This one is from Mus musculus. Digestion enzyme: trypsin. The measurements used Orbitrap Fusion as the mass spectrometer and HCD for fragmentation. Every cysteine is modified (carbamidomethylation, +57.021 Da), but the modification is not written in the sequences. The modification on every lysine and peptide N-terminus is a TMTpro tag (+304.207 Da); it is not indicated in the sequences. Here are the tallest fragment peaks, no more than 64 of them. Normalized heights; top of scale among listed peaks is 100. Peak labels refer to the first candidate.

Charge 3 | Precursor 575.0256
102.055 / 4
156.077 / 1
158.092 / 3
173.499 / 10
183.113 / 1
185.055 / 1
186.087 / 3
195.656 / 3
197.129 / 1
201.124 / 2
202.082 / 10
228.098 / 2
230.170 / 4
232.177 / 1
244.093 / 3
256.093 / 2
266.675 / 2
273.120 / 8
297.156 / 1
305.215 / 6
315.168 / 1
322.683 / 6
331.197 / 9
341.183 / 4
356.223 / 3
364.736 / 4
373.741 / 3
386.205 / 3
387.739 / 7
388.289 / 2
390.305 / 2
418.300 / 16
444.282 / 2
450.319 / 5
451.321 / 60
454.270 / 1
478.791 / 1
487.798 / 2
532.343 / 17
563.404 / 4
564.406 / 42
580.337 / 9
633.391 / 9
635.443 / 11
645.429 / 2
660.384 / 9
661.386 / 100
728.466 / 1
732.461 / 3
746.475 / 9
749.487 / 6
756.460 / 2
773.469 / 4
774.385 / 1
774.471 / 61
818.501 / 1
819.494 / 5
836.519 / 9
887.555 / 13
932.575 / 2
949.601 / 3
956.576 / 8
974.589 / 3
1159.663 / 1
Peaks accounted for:
  451.321 y1 +K
  564.406 y2 +L
  635.443 y3 +A
  749.487 y4 +N
  836.519 y5 +S
  949.601 y6 +L
  418.300 b1 +I
  532.343 b2 +N
  661.386 b3 +E
  774.471 b4 +I
  887.555 b5 +L
  974.589 b6 +S
  1159.663 b8 +NA
  732.461 y4-NH3
  818.501 y5-H2O
  819.494 y5-NH3
  932.575 y6-NH3
  756.460 b4-H2O
  956.576 b6-H2O
  390.305 a1
  633.391 a3
  746.475 a4
  158.092 int. NA-CO
  183.113 int. LS-H2O
  186.087 int. NA
  201.124 int. LS
  202.082 int. SN
  244.093 int. NE
  273.120 int. SNA
  297.156 int. LSN-H2O
  315.168 int. LSN
  386.205 int. LSNA
  102.055 immonium E
  305.215 intact tag
Candidate peptides:
  INEILSNALK 0.99
Formula: C65[13C]14H137N15[15N]4O22 | Theoretical neutral mass: 1722.0537 Da | Precursor mass error: +0.8 ppm | Intensity explained: 80% | Backbone bonds with an ion: 9 of 9 | Source protein: Heterogeneous nuclear ribonucleoprotein M (Hnrnpm, Q9D0E1) | Protein positions: 371-380 | Protein's organism: Mus musculus | Neutral mass: 1722.055 Da | Residues the ladder does not order: none